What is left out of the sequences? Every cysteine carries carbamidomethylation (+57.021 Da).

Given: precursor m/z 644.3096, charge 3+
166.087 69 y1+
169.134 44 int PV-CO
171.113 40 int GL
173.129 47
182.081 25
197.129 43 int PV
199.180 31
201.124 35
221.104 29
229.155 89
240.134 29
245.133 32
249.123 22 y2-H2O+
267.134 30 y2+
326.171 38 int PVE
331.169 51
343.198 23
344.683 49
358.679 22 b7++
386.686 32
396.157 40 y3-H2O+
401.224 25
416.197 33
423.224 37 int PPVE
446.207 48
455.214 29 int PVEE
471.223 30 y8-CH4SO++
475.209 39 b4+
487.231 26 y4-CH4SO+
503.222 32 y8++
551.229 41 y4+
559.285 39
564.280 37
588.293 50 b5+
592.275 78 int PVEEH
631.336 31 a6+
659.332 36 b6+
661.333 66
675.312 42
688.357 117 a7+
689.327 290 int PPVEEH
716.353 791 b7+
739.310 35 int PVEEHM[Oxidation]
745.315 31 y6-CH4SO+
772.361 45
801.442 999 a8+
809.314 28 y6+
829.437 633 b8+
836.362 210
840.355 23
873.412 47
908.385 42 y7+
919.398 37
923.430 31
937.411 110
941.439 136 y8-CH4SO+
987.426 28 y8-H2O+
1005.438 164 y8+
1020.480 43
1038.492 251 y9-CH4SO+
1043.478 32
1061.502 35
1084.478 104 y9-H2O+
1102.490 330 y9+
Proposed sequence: ARSCIAGLPPVEEHM[Oxidation]TF [0.99]
Mods: oxidation on M15
Precursor error: -0.4 ppm
Explained intensity: 78%
From protein: Probable methylcrotonoyl-CoA carboxylase beta chain, mitochondrial (mccc-2, P34385)
Position in protein: 332-348
Protein's organism: Caenorhabditis elegans
Order not shown by the fragments: A1-C4, H14-M15

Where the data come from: The origin of the sample is Caenorhabditis elegans. Experimental condition: strain: syp-4::ha(ie29); gfp::cosa-1(meIs8); genotype: HA-tagged SYP-4, GFP-tagged COSA-1; material: meiotic nuclei from germline; time: young adult (48 hours after L1); medium: peptone-enriched nematode growth medium with E. coli OP50; treatment: bait: anti-HA antibody (SYP-4::HA); extract: anti-HA immunoprecipitation, in-gel digestion. The sample was digested using chymotrypsin.